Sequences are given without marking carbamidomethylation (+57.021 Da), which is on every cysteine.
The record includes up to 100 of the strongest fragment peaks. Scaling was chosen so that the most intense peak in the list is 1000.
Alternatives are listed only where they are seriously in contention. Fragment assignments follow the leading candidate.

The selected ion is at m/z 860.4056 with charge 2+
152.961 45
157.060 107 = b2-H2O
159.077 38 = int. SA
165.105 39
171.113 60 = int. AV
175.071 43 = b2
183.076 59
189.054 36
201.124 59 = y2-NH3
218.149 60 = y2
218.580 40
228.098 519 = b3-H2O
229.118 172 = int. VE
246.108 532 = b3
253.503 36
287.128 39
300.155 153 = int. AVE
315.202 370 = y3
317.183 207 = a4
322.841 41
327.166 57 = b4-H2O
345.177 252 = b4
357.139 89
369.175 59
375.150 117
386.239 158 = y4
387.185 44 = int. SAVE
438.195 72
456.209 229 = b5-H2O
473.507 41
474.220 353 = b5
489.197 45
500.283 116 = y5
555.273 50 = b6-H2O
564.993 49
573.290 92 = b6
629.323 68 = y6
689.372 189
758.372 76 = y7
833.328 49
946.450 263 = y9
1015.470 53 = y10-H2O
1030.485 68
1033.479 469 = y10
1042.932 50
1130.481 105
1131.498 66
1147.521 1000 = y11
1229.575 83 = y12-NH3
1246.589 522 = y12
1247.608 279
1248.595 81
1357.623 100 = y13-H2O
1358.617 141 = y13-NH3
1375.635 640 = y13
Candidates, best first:
1) SSAVEVNSSTEENAPAK - almost certain
Elemental formula: C69H114N20O31
Precursor error: +0.4 ppm
Matched intensity: 81%
Cleavages seen: 13 of 16
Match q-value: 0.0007
Measured neutral mass: 1718.797 Da
Order taken from the database: S9-T10, A16-K17

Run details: Sample origin: Nicotiana benthamiana. Experimental condition: material: leaf; treatment: AZD-8055 (TOR inhibitor); dose: 10 µM. enzyme=trypsin. Peptides were fragmented with HCD and the spectra were recorded on Q Exactive.